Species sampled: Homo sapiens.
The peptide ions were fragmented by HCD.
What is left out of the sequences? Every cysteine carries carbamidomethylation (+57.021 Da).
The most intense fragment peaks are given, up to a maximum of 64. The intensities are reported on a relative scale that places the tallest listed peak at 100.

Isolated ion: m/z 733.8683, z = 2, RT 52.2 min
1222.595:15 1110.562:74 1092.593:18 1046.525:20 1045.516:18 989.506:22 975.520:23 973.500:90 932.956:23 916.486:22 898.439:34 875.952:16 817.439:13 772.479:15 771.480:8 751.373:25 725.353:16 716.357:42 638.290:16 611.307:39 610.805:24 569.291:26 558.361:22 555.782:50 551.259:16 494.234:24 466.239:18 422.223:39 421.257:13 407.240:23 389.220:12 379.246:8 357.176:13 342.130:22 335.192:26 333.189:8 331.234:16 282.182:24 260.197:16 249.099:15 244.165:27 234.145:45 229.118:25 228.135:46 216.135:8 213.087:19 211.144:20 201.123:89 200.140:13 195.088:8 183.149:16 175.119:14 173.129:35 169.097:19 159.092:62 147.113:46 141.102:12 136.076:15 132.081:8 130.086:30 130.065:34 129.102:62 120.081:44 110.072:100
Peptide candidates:
1. DLQHGSLFFSTSK	99%
Mods: none
Molecular formula: C66H99N17O21
Precursor error: +1.3 ppm
From protein: L-lactate dehydrogenase C chain (LDHC, P07864)
Location: 64-76
Order not shown by the fragments: D1-L2
Annotation:
  110.072 immonium H
  973.500 y9
  201.123 a2
  1110.562 y10
  129.102 y1-H2O
  555.782 y10^2+
  147.113 y1
  234.145 y2
  120.081 immonium F
  716.357 y6
  422.223 y4
  611.307 y11-NH3^2+
  898.439 b8
  130.086 y1-NH3
  335.192 y3
  569.291 y5
  751.373 b7
  229.118 b2
  494.234 b4
  610.805 y11-H2O^2+
  916.486 y8
  1046.525 b9 iso1
  466.239 a4
  1045.516 b9
  551.259 b5
  725.353 precursor-NH3^2+
  638.290 b6
  357.176 b3
  216.135 y2-H2O
  195.088 int HG